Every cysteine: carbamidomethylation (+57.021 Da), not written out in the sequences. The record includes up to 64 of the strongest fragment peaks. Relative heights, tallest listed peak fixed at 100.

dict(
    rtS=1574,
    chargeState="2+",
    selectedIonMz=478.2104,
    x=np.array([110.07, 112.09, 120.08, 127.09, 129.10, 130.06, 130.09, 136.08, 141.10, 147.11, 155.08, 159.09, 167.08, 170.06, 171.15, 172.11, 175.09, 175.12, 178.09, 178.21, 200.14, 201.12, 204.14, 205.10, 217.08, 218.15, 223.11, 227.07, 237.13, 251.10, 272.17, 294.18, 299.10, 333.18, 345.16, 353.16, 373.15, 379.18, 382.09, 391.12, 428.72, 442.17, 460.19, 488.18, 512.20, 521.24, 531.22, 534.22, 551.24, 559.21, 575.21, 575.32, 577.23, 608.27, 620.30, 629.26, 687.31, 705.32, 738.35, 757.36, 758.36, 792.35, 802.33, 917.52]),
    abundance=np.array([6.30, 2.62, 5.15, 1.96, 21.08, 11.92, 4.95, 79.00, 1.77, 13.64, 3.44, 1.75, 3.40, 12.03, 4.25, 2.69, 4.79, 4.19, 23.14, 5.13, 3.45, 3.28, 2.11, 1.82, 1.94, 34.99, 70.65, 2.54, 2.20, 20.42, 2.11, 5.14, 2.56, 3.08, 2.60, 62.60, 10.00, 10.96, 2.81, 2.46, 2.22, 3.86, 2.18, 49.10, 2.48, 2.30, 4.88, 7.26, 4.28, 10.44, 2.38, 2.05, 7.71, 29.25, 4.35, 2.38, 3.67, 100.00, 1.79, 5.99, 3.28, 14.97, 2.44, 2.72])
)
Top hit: YSPGW[Dioxidation]DAK
Chance of being right: 0.90
Mods: dioxidation on W5 | Precursor error: -2.2 ppm | Matched intensity: 76% | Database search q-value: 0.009 | From protein: Retinol dehydrogenase 5 (RDH5, Q92781) | Location: 281-288 | Precursor neutral mass: 954.406 Da | Residues whose order the peaks leave open: none
Annotated peaks: 705.32 (y6), 136.08 (Imm-Y), 223.11 (a2), 353.16 (y6++), 488.18 (int(PGW[Dioxidation]D)), 218.15 (y2), 608.27 (y5), 129.10 (y1-H2O), 251.10 (b2), 792.35 (y7), 147.11 (y1), 559.21 (int(PGW[Dioxidation]DA)), 373.15 (int(PGW[Dioxidation])), 534.22 (y4-NH3), 130.09 (y1-NH3), 551.24 (y4), 687.31 (y6-H2O), 200.14 (y2-H2O), 155.08 (int(PG)), 201.12 (y2-NH3), 333.18 (y3), 391.12 (int(GW[Dioxidation]D)), 127.09 (int(PG-CO)), 159.09 (Imm-W)

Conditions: Sample from Homo sapiens. Sample conditions: material: retinal pigment epithelium, organelle-enriched fraction; clinical group: no AMD (Minnesota Grading System stage 1). The digesting enzyme was trypsin. Measurements were performed with Orbitrap Fusion Lumos as the instrument.